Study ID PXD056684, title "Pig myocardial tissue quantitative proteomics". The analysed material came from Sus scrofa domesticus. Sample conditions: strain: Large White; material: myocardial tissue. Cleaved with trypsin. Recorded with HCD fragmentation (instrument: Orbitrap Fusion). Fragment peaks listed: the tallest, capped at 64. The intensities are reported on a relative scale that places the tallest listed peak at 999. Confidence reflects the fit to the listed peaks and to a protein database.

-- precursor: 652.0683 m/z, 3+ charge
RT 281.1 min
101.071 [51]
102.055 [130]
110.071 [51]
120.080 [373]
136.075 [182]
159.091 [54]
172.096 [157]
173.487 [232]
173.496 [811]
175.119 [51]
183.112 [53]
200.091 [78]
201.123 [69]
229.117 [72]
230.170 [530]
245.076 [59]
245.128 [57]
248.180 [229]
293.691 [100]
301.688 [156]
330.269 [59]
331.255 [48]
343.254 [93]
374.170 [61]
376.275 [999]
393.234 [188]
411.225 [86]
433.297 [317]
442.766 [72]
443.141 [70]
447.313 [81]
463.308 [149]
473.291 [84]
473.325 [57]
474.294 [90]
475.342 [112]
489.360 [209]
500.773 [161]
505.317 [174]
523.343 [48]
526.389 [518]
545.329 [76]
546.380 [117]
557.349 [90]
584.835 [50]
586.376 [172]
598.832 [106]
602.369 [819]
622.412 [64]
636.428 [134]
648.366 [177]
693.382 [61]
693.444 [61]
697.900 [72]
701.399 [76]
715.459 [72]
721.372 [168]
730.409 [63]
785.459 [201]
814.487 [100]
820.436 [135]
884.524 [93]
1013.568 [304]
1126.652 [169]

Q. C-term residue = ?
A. That is lysine (K).

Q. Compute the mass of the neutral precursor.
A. Computed: 1953.183 Da. Method: (m/z − 1.00728) × 3.

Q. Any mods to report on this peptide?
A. Yes. Modification(s): a TMT 6/10/11-plex tag on the N-terminus, succinylation on K4 and a TMT 6/10/11-plex tag on K12.

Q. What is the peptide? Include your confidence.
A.
1) (tmt)-VLDK(succ)VELLLPEK(tmt) | strong

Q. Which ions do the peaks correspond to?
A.
E immonium	102.055
whole tag	230.170
y3++	301.688
y1+	376.275
b4++	393.234
b5++	442.766
y2+	505.317
b3+	557.349
y3+	602.369
y4+	715.459
b4+	785.459
b5+	884.524
b6+	1013.568
b7+	1126.652

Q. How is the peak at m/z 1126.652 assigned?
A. What appears at m/z 1126.652 is b7+, namely the first 7 residues (VLDKVEL), charge 1+.

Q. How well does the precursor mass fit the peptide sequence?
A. Theory gives m/z 652.0674; the error is then +1.4 ppm.